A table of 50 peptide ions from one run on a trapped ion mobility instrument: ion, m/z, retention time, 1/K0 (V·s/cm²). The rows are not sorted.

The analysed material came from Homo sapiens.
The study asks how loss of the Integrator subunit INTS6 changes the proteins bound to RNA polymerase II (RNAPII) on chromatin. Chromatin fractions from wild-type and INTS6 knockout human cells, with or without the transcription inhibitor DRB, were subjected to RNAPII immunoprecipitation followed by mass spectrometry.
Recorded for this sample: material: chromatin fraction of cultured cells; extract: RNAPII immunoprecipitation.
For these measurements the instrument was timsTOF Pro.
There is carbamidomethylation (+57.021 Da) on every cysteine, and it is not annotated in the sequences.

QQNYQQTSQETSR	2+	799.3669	7.0	0.967
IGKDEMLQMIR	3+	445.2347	24.5	0.770
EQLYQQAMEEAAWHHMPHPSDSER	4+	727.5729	26.6	0.875
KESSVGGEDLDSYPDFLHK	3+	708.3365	24.3	0.905
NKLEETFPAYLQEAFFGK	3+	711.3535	41.6	0.879
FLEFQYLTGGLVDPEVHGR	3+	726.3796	39.2	0.972
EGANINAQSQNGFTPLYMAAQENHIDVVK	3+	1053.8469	33.0	1.170
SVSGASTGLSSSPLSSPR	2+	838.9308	19.9	1.017
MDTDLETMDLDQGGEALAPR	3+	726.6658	30.9	0.956
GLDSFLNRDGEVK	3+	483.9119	23.5	0.751
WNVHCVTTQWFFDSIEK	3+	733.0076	38.5	0.883
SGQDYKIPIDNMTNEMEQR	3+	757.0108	26.3	0.874
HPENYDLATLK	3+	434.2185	17.1	0.713
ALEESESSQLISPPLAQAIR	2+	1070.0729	32.8	1.208
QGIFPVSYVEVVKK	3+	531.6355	30.4	0.805
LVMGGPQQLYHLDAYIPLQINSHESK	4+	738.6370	36.5	0.975
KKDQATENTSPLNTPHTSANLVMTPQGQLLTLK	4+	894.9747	27.4	1.064
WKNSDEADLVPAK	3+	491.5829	16.1	0.801
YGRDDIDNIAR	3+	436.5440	15.0	0.727
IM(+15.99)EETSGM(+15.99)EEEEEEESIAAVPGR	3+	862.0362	22.1	1.054
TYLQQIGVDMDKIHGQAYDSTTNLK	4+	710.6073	29.8	0.911
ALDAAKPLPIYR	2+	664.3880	21.2	0.938
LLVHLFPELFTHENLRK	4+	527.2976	32.6	0.782
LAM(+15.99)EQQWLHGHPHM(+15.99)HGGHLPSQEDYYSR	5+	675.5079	15.6	0.913
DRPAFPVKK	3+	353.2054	10.0	0.679
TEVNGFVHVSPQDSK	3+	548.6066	17.2	0.804
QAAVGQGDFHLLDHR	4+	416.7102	20.4	0.721
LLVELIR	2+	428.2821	30.9	0.782
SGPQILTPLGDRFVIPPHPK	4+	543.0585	30.5	0.805
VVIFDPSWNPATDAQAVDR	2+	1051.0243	35.5	1.194
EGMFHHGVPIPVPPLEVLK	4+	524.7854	35.1	0.870
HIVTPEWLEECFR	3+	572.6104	34.2	0.856
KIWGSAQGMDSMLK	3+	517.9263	24.0	0.803
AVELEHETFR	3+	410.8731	15.7	0.745
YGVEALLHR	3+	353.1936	22.9	0.693
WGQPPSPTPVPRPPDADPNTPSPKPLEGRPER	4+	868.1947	20.6	0.979
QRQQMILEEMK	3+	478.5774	18.6	0.786
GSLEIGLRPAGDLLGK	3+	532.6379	29.5	0.763
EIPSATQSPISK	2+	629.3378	15.7	0.905
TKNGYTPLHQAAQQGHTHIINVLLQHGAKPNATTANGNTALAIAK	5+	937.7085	24.0	1.054
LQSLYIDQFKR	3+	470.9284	23.6	0.772
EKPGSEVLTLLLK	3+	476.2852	34.2	0.797
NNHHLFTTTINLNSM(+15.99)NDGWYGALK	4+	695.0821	29.9	0.945
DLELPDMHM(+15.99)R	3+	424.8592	20.2	0.719
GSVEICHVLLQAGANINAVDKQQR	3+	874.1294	30.6	1.082
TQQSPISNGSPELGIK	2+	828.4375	21.3	1.046
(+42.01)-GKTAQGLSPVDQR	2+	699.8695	15.2	0.944
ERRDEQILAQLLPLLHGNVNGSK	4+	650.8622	37.5	0.919
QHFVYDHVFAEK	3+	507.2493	18.7	0.793
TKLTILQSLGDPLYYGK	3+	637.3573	35.7	0.827